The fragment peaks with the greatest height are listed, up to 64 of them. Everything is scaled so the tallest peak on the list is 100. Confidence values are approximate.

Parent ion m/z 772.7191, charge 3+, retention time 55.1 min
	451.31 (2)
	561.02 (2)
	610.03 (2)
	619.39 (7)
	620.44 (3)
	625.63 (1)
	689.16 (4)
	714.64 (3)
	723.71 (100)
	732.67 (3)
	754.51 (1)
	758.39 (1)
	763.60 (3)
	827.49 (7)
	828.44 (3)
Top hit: [+304.2071]-QLQAQIDNQNDPEVGQQS
How sure: 0.60
Ions assigned: no assignments

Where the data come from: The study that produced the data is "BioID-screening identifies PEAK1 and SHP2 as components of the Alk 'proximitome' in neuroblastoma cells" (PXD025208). The sample is from Homo sapiens. The peptides come from proteins digested with trypsin. Recorded with CID fragmentation (instrument: Orbitrap Fusion Lumos). The fragment scans are low resolution (about ±0.5 m/z).